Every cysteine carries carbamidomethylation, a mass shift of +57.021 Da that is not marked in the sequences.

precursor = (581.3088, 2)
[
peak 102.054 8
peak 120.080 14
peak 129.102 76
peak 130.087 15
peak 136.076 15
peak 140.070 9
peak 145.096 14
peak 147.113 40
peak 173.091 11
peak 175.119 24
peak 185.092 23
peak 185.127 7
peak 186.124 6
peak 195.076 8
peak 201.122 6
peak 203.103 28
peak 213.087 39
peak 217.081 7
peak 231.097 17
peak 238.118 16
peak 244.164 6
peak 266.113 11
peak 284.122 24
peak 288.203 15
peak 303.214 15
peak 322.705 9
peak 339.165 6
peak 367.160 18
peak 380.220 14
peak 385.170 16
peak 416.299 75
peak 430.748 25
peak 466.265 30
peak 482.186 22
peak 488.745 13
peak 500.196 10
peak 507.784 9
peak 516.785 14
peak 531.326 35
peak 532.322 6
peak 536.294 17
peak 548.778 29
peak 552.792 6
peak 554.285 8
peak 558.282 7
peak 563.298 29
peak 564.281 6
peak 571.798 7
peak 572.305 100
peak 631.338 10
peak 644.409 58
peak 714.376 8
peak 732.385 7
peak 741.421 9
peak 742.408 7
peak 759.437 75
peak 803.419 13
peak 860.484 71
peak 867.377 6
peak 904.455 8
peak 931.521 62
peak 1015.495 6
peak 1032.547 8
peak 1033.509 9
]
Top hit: ETATDLDIRK
How sure: near certain
Alternative assignments: none in contention
Mods: none
Calculated monoisotopic mass: 1160.6037 Da
Error: -0.6 ppm
Matched intensity: 69%
Order not fixed by the main ion series: none
Peak labels: 572.305 is parent-18^2+, 129.102 is y1-18, 416.299 is y3, 759.437 is y6, 860.484 is y7, 931.521 is y8, 644.409 is y5, 147.113 is y1, 213.087 is b2-18, 531.326 is y4, 466.265 is y8^2+, 203.103 is a2, 430.748 is y7^2+, 284.122 is b3-18, 231.097 is b2, 385.170 is b4-18, 303.214 is y2, 130.087 is y1-17, 516.785 is y9^2+, 380.220 is y6^2+, 145.096 is internal TA-28, 173.091 is internal TA, 500.196 is b5-18, 741.421 is y6-18, 507.784 is y9-18^2+, 322.705 is y5^2+, 102.054 is a1, 217.081 is internal TD, 742.408 is y6-17

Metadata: Sample details: run type: standard. Fragmentation was carried out by HCD. The sample consists of synthetic peptides.